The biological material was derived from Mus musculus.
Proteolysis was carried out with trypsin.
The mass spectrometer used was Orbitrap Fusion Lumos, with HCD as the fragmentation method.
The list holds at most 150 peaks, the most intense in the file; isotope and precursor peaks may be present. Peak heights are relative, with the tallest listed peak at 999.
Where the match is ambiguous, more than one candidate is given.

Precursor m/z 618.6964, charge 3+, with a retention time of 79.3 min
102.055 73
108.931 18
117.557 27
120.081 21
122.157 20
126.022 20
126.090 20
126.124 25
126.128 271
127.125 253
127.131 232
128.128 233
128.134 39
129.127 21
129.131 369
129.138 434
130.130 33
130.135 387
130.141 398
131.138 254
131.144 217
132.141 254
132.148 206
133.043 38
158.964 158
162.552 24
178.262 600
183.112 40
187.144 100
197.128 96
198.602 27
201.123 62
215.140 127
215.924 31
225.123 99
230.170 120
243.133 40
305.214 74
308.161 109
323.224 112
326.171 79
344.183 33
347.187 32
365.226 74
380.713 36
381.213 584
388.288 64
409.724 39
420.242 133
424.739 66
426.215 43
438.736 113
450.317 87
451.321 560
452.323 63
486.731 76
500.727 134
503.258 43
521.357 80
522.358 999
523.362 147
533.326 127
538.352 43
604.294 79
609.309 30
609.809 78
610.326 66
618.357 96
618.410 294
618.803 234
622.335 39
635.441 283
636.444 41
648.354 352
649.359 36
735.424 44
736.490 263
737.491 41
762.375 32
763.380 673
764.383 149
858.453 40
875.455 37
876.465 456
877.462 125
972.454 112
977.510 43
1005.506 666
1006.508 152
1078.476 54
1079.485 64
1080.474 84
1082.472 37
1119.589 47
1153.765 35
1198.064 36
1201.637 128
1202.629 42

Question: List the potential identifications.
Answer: [TMTpro]-DIDDLELTLAK[TMTpro] (confidence 0.99)

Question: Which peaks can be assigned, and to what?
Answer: 522.358 [y2] | 763.380 [b4] | 1005.506 [b6] | 451.321 [y1] | 876.465 [b5] | 129.138 [reporter ion] | 130.141 [reporter ion] | 130.135 [reporter ion] | 129.131 [reporter ion] | 648.354 [b3] | 635.441 [y3] | 126.128 [reporter ion] | 736.490 [y4] | 131.138 [reporter ion] | 132.141 [reporter ion] | 127.125 [reporter ion] | 128.128 [reporter ion] | 127.131 [reporter ion] | 131.144 [reporter ion] | 132.148 [reporter ion] | 1006.508 [b6 isotope] | 764.383 [b4 isotope] | 523.362 [y2 isotope] | 420.242 [b1] | 1201.637 [b8-H2O] | 215.140 [int. LT] | 533.326 [b2] | 877.462 [b5 isotope] | 187.144 [int. LT-CO] | 225.123 [int. LE-H2O] | 197.128 [int. LT-H2O] | 326.171 [int. ELT-H2O] | 305.214 [tag ion] | 102.055 [immonium E] | 452.323 [y1 isotope] | 977.510 [a6] | 636.444 [y3 isotope] | 737.491 [y4 isotope] | 858.453 [b5-H2O] | 243.133 [int. LE] | 128.134 [reporter ion] | 649.359 [b3 isotope] | 344.183 [int. ELT] | 130.130 [reporter ion] | 126.124 [reporter ion] | 129.127 [reporter ion]

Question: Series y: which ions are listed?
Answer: y1, y2, y3 and y4.

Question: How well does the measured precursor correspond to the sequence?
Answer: theoretical_mz=618.6954; error=+1.7 ppm.

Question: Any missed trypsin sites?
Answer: No, none.

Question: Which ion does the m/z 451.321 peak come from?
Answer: The m/z 451.321 peak is y1, meaning the last residue (K), charge 1+.